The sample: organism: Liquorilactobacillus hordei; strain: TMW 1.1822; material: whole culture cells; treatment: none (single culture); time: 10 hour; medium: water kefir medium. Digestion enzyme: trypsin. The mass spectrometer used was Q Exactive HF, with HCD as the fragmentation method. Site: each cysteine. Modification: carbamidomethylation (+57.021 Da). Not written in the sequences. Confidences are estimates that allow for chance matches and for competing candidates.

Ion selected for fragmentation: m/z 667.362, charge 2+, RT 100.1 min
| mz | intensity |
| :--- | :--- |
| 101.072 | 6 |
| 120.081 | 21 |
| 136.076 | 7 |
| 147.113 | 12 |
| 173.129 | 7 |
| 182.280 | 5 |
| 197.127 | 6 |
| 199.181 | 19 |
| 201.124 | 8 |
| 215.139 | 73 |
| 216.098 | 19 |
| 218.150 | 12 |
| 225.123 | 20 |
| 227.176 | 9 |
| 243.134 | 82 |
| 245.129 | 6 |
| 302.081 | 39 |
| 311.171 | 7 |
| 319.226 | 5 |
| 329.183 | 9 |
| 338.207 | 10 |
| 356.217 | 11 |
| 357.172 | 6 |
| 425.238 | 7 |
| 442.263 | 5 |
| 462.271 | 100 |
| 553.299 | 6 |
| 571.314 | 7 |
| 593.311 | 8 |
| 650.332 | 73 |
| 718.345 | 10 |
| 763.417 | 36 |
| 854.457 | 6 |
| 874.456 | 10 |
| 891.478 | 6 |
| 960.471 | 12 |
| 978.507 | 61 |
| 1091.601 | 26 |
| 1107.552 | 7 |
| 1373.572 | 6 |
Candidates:
- ELLSQLGMPFAK	firm
Modified residues: none | Formula: C61H100N14O17S | Calculated mass: 1332.7112 Da | Explained intensity: 85% | Bond coverage: 9 of 11 | Species: Liquorilactobacillus hordei | Precursor neutral mass: 1332.709 Da | Order taken from the database: E1-L2, P9-F10
Assigned peaks: immonium Q 101.07, immonium F 120.08, y1 147.11, internal LL-CO 199.18, y2-NH3 201.12, a2 215.14, internal SQ 216.10, y2 218.15, b2-H2O 225.12, internal LL 227.18, b2 243.13, internal PF 245.13, internal LSQ-H2O 311.17, internal LSQ 329.18, b3-H2O 338.21, b3 356.22, b4-H2O 425.24, internal LLSQ 442.26, y4 462.27, b5-H2O 553.30, b5 571.31, y5 593.31, y6 650.33, y7 763.42, y8-NH3 874.46, y8 891.48, y9 978.51, y10 1091.60